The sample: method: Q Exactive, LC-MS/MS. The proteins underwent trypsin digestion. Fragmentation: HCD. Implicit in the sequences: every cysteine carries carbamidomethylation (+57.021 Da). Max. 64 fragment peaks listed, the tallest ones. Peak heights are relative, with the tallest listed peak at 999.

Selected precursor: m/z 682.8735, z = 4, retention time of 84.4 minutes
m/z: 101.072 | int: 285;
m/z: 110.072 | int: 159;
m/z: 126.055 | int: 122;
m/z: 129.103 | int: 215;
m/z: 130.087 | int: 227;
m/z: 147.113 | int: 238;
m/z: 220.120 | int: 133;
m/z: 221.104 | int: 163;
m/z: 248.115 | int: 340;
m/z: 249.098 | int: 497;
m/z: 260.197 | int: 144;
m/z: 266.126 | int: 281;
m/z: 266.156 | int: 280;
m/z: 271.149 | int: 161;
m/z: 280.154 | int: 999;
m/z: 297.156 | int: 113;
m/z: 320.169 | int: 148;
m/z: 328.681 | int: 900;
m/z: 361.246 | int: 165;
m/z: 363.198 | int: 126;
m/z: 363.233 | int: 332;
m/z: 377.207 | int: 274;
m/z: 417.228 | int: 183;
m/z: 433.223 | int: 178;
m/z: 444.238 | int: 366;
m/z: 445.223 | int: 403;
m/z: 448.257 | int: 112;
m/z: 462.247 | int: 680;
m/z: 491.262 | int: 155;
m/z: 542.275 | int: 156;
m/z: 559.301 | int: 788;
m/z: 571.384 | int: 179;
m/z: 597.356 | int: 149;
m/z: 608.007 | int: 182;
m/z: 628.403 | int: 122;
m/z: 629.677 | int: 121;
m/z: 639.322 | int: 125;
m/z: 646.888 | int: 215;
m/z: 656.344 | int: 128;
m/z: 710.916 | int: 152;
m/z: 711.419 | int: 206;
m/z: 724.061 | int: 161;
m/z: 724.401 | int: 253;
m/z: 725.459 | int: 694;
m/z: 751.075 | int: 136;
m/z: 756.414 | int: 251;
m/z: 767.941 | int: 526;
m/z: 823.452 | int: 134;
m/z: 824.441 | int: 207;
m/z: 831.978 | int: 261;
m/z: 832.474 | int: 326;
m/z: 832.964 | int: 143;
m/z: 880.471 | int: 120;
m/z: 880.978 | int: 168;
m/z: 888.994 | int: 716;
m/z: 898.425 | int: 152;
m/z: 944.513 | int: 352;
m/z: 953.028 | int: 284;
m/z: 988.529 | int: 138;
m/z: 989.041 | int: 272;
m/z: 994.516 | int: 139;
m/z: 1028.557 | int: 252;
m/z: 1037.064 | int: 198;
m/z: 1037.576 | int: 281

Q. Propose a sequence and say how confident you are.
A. QHPVPPPAQNQNQVRSPGAPGPLTLK (99%)

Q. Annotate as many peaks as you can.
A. 280.154 [b5^2+], 328.681 [b6^2+], 559.301 [b5], 888.994 [y17^2+], 725.459 [y7], 462.247 [b4], 767.941 [y15^2+], 249.098 [b2-NH3], 445.223 [b4-NH3], 444.238 [b4-H2O], 944.513 [y18-NH3^2+], 248.115 [b2-H2O], 363.233 [y7^2+], 832.474 [y16^2+ M+1], 101.072 [a1], 953.028 [y18^2+], 266.126 [b2], 377.207 [b7^2+], 831.978 [y16^2+], 724.401 [y21^3+ M+1], 1028.557 [y20-NH3^2+], 756.414 [y22^3+], 147.113 [y1], 130.087 [y1-NH3], 646.888 [y13^2+], 129.103 [y1-H2O], 824.441 [b8], 711.419 [y14^2+ M+1], 1037.064 [y20^2+], 571.384 [y5], 880.978 [y17-NH3^2+ M+1], 361.246 [y3], 271.149 [b5-H2O^2+], 724.061 [y21^3+], 110.072 [imm(H)], 542.275 [b5-NH3], 491.262 [internal PPPAQ], 710.916 [y14^2+], 597.356 [y12^2+], 320.169 [b6-NH3^2+], 260.197 [y2], 988.529 [y19^2+], 823.452 [y16-NH3^2+], 639.322 [b6-NH3], 628.403 [y6], 880.471 [y17-NH3^2+], 297.156 [internal PAQ]

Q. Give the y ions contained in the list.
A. y1, y2, y3, y5, y6, y7, y12, y13, y14, y15, y16, y17, y18, y19, y20, y21 and y22.

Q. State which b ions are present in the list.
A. b2, b4, b5, b6, b7 and b8.